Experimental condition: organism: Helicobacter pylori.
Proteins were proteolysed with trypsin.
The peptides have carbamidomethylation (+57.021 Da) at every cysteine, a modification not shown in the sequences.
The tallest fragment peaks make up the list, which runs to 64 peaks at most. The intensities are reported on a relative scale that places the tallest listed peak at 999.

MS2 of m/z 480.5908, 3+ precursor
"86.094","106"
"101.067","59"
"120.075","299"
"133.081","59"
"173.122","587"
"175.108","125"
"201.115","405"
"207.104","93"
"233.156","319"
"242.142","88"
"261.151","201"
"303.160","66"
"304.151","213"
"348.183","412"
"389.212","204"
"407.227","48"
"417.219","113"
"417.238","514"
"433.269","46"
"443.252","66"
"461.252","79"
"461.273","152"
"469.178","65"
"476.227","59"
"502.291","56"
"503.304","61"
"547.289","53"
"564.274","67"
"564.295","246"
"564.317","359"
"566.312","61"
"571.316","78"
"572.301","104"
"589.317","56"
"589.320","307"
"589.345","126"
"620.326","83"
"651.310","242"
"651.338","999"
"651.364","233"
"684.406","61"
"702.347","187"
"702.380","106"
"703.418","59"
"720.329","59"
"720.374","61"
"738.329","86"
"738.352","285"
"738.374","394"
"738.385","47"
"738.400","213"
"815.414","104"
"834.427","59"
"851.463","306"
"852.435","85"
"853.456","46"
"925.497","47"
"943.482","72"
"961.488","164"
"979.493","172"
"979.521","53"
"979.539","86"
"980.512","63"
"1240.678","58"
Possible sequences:
- SLFLQLSSFLER: high
PTMs: none; Elemental formula: C67H106N16O19; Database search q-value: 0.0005
Explained peaks:
- imm. L/I, 86.094
- y3, 417.238
- b4, 461.273
- y4-17, 547.289
- y4, 564.317
- b5-18, 571.316
- b5-17, 572.301
- b5, 589.345
- y5, 651.338
- b6-18, 684.406
- y6-18, 720.374
- y6, 738.374
- y7-17, 834.427
- y7, 851.463
- y8, 979.521